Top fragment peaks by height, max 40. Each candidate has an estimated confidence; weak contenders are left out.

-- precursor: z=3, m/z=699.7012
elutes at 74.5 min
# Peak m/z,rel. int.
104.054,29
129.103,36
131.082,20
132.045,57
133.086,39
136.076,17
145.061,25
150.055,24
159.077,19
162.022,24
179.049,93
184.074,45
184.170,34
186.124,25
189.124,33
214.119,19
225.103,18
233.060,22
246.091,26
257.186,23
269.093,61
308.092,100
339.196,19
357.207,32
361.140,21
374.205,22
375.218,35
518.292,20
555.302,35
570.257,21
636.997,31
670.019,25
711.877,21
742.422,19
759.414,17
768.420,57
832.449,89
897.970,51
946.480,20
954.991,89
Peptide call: SASNRIIAAKDHASIQMNVA (90%)
Precursor error: +1.0 ppm; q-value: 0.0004; Precursor neutral mass: 2096.082 Da; Stretches of unproven order: S1-A2, S3-I7, A8-S14, V19-A20
Fragment matches: 104.054 (imm. M), 131.082 (a2), 159.077 (b2), 189.124 (y2), 711.877 (b14(2+)), 742.422 (b7), 759.414 (b15-18(2+)), 768.420 (b15(2+)), 832.449 (b16(2+)), 897.970 (b17(2+)), 946.480 (b18-17(2+)), 954.991 (b18(2+))

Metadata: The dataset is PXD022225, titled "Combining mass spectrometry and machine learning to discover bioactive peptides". Source species: Mus musculus. Peptidome map of seven metabolically active mouse tissues (liver, muscle, ileum, brain, pancreas, epididymal and subcutaneous fat) from four diabetes-research mouse groups: leptin receptor-deficient db/db versus db/+ on C57BL/KS, and C57BL/6J on low-fat versus high-fat diet, with 12 animals per group. The data were used to train a machine learning model that ranks candidate bioactive peptides, some of which were then tested for function. Heat-stabilized tissue extracted with 0.5% acetic acid or 6 M urea, 10 kDa MWCO filtration, C8 StageTips, no reduction/alkylation; nano-LC C18 160 min gradient on Q Exactive/QE HF, top6 HCD DDA. No enzymatic digestion preceded the measurement of these peptides. Fragmentation technique: HCD.